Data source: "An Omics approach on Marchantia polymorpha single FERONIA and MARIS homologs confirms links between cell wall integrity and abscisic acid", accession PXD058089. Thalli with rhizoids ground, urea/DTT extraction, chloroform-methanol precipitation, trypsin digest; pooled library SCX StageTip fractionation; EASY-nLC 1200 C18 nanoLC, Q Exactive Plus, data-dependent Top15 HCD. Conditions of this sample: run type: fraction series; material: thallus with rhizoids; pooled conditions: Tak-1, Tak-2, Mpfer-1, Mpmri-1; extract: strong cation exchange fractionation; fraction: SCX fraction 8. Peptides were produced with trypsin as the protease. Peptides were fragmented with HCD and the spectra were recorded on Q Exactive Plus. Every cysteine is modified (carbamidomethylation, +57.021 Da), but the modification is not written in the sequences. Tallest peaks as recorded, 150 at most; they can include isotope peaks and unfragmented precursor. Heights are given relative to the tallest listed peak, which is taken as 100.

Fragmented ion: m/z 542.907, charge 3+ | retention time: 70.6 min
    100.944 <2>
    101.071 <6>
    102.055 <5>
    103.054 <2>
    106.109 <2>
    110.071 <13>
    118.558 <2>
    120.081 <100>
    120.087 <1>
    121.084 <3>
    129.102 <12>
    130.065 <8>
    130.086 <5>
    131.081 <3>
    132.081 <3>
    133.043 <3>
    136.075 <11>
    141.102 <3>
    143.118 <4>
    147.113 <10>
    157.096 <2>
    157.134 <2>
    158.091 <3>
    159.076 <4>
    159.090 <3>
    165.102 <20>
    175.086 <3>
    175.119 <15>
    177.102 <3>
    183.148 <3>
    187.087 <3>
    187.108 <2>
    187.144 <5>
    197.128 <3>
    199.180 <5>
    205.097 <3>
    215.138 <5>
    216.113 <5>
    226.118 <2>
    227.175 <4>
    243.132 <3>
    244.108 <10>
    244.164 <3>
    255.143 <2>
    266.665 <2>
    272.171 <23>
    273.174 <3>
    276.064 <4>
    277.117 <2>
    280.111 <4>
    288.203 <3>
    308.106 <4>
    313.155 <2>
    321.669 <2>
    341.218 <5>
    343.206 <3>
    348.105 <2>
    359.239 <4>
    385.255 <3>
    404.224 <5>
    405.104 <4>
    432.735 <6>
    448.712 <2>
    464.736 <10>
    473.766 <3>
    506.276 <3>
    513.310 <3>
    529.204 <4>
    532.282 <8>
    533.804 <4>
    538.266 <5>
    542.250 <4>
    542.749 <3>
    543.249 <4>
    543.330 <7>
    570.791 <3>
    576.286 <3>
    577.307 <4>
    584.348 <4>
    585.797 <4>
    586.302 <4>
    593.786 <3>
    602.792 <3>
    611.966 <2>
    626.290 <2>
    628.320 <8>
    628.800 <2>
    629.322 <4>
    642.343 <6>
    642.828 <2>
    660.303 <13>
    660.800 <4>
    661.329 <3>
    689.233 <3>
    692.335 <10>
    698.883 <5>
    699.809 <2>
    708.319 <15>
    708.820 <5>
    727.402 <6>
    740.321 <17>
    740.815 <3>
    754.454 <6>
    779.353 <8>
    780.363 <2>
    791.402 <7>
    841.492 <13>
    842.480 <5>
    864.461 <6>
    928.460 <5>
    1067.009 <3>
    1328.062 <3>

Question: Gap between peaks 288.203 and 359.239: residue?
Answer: Delta = 71.036; match: alanine (A) (residue mass 71.037).

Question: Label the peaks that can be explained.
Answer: 175.12 y1, 288.20 y2, 359.24 y3, 577.31 y5, 692.34 y6, 791.40 y7, 928.46 y8, 464.74 y8++, 538.27 y9++, 602.79 y10++, 660.30 y11++, 740.32 y12++, 308.11 b2, 158.09 y1-NH3, 513.31 y5-CH4SO, 727.40 y7-CH4SO, 864.46 y8-CH4SO, 432.74 y8-CH4SO++, 570.79 y10-CH4SO++, 593.79 y10-H2O++, 708.32 y12-CH4SO++, 280.11 a2, 405.10 internal CDE, 529.20 internal DEFH, 102.06 imm E, 110.07 imm H, 120.08 imm F, 133.04 imm C(cam), 121.08 imm F isotope, 660.80 y11++ isotope, 708.82 y12-CH4SO++ isotope

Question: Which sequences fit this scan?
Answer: FCDEFHVDM[Oxidation]AALR - 99%
Probably co-isolated: GWSGIQALPR, 2+, precursor 542.80. Ions: 244.11 b2, 272.17 y2, 385.26 y3, 584.35 y5, 754.45 y7, 841.49 y8